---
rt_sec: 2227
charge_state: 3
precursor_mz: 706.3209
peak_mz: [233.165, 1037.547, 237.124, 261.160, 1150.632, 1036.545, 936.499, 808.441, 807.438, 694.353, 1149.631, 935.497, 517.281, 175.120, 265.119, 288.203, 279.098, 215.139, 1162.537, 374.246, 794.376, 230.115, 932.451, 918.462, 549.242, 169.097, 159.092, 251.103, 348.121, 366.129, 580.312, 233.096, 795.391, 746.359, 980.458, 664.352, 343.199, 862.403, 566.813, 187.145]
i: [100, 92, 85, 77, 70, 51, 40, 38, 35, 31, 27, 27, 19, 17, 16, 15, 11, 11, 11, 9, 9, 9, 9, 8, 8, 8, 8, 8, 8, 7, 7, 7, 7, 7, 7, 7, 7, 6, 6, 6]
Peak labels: {"y4": 517.281, "y5 +F": 664.352, "y6 +M": 795.391, "y7 +H": 932.451, "y9 +TE": 1162.537, "y12^2 +SEI": 746.359, "y14^2 +TM": 862.403, "b2 +TY": 265.119, "a2": 237.124}
Best hit: TYETMSEITEHMFPC[Carbamidomethyl]IK
Conf.: 0.99
Also possible: nothing close
Mods: carbamidomethylation on C15
Chemical formula: C92H141N21O30S3
Backbone bonds with an ion: 8 of 16
Stretches of unproven order: T1-Y2, T4-M5, S6-I8, T9-E10, P14-K17
Probably mixed in: FLLTQINYELR [z=2] - y1 175.120, b2 261.160, y2 288.203, b3 374.246, y4 580.312, y5 694.353, y6 807.438, y7 935.497, y8 1036.545, y9 1149.631

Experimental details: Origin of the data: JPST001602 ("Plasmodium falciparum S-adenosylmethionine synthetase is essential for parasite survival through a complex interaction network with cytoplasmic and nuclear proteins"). The sample: organism: Plasmodium falciparum; strain: NF54; extract: streptavidin pull-down of biotinylated proteins; method: nanoLC-MS/MS Orbitrap Exploris 480 DDA positive mode. Protein digestion was performed with trypsin. Fragmentation type: HCD.